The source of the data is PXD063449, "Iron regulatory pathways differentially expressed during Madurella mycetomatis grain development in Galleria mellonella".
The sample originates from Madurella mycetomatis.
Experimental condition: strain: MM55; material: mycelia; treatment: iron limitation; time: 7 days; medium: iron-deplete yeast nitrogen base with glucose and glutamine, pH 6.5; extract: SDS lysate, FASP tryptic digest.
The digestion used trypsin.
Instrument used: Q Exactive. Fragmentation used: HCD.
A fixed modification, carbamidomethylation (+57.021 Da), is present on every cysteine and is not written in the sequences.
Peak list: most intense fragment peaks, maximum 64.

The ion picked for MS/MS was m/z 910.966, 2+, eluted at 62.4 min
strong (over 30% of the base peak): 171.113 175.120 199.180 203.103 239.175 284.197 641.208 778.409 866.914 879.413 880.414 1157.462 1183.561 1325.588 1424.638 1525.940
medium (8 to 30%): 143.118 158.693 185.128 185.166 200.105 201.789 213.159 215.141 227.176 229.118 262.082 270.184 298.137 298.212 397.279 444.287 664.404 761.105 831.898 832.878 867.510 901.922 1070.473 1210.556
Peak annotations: 778.409 y7, 1210.556 y11, 1325.588 y12 +D, 1424.638 y13 +V, 171.113 b2 +VA, 284.197 b3 +I, 397.279 b4 +L, 143.118 a2, 298.212 AIL internal
Interpretation: VAILVDDMADTCGTLVK (fairly high)
Mods: only the fixed ones; Elemental formula: C77H133N19O27S2; Precursor neutral mass: 1819.917 Da; Order taken from the database: V1-A2, D7-D10, T11-K17